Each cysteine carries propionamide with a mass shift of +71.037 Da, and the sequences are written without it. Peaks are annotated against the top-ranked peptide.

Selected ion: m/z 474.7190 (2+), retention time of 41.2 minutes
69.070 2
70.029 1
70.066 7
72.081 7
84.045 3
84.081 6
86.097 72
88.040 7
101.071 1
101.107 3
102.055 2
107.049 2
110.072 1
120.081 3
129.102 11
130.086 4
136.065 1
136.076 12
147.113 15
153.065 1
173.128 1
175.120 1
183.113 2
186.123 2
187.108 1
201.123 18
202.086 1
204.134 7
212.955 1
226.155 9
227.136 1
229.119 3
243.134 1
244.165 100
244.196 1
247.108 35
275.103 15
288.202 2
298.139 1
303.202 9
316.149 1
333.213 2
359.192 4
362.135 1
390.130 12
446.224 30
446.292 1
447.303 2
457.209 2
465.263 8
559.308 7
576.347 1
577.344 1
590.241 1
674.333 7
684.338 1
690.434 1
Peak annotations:
- 147.113: y1 +K
- 244.165: y2 +P
- 359.192: y3 +D
- 446.224: y4 +S
- 559.308: y5 +I
- 674.333: y6 +D
- 275.103: b2 +[Gln->pyro-Glu]-QY
- 390.130: b3 +D
- 590.241: b5 +IS
- 129.102: y1-H2O
- 130.086: y1-NH3
- 226.155: y2-H2O
- 227.136: y2-NH3
- 84.045: a1
- 247.108: a2
- 362.135: a3
- 173.128: int(IS-CO)
- 183.113: int(IS-H2O)
- 201.123: int(IS)
- 229.119: int(DI)
- 298.139: int(DIS-H2O)
- 316.149: int(DIS)
- 70.066: imm P
- 84.081: imm K-NH3
- 86.097: imm L/I
- 88.040: imm D
- 101.071: imm Q
- 101.107: imm K
- 136.076: imm Y
Potential peptides:
- [Gln->pyro-Glu]-QYDISDPK, 99%
PTMs: cyclisation to pyroglutamate on the N-terminus
Theoretical neutral mass: 947.4236 Da
Precursor error: -0.2 ppm
Backbone bonds with an ion: 6 of 7
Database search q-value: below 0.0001
Protein: Methanethiol oxidase (SELENBP1, Q2KJ32)
Location: 334-341
Protein's organism: Bos taurus
Precursor neutral mass: 947.423 Da
Order taken from the database: Q1-Y2

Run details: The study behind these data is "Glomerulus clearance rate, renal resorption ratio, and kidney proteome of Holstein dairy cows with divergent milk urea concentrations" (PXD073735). Derived from Bos taurus. The sample: strain: German Holstein; material: kidney cortex and medulla; medium: total mixed ration, 15% crude protein. The proteins had been digested by trypsin. The instrument used was Q Exactive HF.